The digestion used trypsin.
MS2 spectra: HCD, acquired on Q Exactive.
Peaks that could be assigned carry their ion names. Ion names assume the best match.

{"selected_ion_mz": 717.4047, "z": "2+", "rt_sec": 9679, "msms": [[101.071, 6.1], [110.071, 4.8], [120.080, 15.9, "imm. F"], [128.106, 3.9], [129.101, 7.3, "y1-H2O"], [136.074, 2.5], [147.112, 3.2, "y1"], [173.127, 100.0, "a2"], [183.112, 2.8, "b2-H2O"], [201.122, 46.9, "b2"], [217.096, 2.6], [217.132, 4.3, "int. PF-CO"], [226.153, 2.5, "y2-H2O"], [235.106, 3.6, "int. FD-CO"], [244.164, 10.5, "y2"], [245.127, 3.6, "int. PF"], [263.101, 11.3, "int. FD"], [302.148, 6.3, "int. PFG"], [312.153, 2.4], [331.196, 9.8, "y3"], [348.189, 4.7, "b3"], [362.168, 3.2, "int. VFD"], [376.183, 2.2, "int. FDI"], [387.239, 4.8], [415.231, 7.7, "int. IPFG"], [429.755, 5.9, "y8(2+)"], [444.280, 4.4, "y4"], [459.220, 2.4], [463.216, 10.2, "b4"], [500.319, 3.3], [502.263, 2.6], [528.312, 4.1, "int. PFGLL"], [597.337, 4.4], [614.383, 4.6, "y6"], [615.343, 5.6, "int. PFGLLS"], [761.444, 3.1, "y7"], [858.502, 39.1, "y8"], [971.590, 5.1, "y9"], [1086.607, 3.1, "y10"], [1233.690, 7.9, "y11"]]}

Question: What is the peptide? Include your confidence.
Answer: TVFDIPFGLLSPK [0.99]